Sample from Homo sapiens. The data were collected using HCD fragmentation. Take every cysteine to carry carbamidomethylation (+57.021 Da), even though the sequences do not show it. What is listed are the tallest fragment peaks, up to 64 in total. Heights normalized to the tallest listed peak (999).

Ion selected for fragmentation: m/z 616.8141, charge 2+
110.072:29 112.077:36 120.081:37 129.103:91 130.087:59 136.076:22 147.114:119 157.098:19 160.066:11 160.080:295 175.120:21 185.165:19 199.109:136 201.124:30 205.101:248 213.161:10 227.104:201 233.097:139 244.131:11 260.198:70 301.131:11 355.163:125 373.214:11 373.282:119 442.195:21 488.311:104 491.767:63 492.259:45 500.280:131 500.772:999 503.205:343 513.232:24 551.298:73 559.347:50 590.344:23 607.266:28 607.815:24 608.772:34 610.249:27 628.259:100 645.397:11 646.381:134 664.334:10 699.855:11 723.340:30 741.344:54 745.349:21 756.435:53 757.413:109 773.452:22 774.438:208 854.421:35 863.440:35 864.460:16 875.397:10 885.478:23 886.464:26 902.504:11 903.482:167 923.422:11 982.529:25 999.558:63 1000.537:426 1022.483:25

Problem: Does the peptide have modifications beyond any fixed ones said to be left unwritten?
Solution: Yes, report deamidation on N8.

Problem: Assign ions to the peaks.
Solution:
129.10 y1-H2O
130.09 y1-NH3
147.11 y1
199.11 internal-TP
205.10 a2
227.10 internal-PE
233.10 b2
260.20 y2
355.16 internal-PEQ
373.28 y3
442.20 internal-PEQS
488.31 y4
491.77 y9-H2O^2
492.26 y9-NH3^2
500.77 y9^2
513.23 internal-PEQSA
551.30 y10^2
559.35 y5
607.82 p-H2O^2
628.26 internal-PEQSAN[Deamidated]
646.38 y6
756.44 y7-H2O
757.41 y7-NH3
774.44 y7
885.48 y8-H2O
886.46 y8-NH3
903.48 y8
982.53 y9-H2O
1000.54 y9

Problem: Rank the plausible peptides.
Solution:
* MTPEQSAN[Deamidated]LLK	confident

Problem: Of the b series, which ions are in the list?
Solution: b2.

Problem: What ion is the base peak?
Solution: Ion: y9^2. m/z: 500.772. Corresponds to the last 9 residues (PEQSANLLK), charge 2+.

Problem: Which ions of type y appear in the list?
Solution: y1, y2, y3, y4, y5, y6, y7, y8, y9 and y10.